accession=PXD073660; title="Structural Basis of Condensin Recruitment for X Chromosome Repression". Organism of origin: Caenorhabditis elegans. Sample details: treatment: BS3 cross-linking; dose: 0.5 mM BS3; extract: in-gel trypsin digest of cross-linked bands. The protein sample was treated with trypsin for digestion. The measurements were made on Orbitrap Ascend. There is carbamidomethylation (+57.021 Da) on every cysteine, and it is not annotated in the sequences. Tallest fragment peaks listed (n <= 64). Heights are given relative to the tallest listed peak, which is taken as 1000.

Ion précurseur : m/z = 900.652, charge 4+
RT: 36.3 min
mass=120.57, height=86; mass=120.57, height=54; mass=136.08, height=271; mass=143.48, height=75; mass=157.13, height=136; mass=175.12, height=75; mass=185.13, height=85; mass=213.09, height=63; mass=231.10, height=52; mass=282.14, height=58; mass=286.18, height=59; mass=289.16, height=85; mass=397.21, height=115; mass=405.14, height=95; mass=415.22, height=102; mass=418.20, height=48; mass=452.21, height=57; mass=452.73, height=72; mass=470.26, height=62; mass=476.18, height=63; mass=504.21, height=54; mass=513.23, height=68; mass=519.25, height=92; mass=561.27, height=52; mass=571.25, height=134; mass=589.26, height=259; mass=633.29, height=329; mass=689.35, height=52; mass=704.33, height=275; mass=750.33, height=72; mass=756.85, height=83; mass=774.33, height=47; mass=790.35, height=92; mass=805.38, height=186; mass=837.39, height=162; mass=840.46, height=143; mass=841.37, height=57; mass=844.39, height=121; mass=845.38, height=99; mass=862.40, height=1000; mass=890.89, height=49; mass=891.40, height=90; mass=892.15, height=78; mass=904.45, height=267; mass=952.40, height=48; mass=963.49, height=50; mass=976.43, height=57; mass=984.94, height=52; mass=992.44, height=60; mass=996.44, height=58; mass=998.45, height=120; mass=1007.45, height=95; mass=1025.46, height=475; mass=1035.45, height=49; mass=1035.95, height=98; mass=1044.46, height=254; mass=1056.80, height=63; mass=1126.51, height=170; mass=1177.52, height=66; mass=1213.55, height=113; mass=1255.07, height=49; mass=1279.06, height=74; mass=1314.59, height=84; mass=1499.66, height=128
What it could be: unknown